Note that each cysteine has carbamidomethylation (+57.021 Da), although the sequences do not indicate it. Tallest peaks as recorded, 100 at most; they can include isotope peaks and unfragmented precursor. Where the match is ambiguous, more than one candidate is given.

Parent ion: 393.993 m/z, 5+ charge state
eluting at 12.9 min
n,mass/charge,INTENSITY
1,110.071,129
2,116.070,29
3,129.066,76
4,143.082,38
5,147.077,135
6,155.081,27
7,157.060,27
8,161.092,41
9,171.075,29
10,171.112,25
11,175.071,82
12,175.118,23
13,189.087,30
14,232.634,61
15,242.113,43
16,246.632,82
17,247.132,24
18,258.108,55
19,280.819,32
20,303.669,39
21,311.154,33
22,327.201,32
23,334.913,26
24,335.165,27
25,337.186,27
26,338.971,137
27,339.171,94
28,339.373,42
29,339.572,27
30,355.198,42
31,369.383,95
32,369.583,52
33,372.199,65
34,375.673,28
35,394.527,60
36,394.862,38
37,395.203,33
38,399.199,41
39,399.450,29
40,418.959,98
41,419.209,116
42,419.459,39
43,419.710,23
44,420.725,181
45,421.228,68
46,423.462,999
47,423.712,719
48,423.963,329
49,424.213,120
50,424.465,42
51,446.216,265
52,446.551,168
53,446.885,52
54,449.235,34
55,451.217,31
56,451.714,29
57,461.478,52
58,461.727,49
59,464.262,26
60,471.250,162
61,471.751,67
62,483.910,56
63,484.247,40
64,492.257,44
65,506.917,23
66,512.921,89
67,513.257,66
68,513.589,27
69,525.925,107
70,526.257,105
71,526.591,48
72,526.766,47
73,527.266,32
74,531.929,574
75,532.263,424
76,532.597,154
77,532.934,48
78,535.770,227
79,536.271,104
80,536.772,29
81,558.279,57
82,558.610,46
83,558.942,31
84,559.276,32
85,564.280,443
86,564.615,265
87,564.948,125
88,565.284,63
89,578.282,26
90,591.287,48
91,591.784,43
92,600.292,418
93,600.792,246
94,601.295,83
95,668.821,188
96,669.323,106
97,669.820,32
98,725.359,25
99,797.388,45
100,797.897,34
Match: SSTPGSLHEETPHSRSTR [0.99]
Modified residues: none; Chemical formula: C79H128N28O31; Theoretical neutral mass: 1964.9300 Da; Matched intensity: 61%; Observed mass: 1964.929 Da; Order taken from the database: S14-T17
Identified fragments:
| m/z | ion |
|---|---|
| 175.118 | y1 |
| 303.669 | y5^2+ |
| 372.199 | y6^2+ |
| 420.725 | y7^2+ |
| 280.819 | y7^3+ |
| 471.250 | y8^2+ |
| 535.770 | y9^2+ |
| 600.292 | y10^2+ |
| 668.821 | y11^2+ |
| 446.216 | y11^3+ |
| 725.359 | y12^2+ |
| 483.910 | y12^3+ |
| 512.921 | y13^3+ |
| 797.388 | y14^2+ |
| 531.929 | y14^3+ |
| 564.280 | y15^3+ |
| 338.971 | y15^5+ |
| 175.071 | b2 |
| 526.766 | y9-H2O^2+ |
| 591.287 | y10-H2O^2+ |
| 157.060 | b2-H2O |
| 258.108 | b3-H2O |
| 147.077 | a2 |
| 155.081 | internal PG |
| 161.092 | internal ST-CO |
| 171.075 | internal ST-H2O |
| 189.087 | internal ST |
| 242.113 | internal PGS |
| 355.198 | internal PGSL |
| 395.203 | internal GSLH |
| 492.257 | internal PGSLH |
| 565.284 | internal PHSRS |
| 110.071 | H immonium |
| 339.171 | y15^5+ isotope |
| 339.373 | y15^5+ 2nd isotope |
| 339.572 | y15^5+ 3rd isotope |
| 421.228 | y7^2+ isotope |
| 446.551 | y11^3+ isotope |
| 446.885 | y11^3+ 2nd isotope |
| 471.751 | y8^2+ isotope |
| 484.247 | y12^3+ isotope |
| 513.257 | y13^3+ isotope |
| 513.589 | y13^3+ 2nd isotope |
| 527.266 | y9-H2O^2+ isotope |
| 532.263 | y14^3+ isotope |
| 532.597 | y14^3+ 2nd isotope |
| 532.934 | y14^3+ 3rd isotope |
| 536.271 | y9^2+ isotope |
| 536.772 | y9^2+ 2nd isotope |
| 564.615 | y15^3+ isotope |
| 564.948 | y15^3+ 2nd isotope |
| 591.784 | y10-H2O^2+ isotope |
| 600.792 | y10^2+ isotope |
| 601.295 | y10^2+ 2nd isotope |
| 669.323 | y11^2+ isotope |
| 669.820 | y11^2+ 2nd isotope |

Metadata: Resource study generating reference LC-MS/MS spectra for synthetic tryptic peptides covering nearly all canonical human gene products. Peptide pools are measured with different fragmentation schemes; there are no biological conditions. Conditions of this sample: run type: standard. Fragmented by HCD. These are synthetic peptides, not a digest.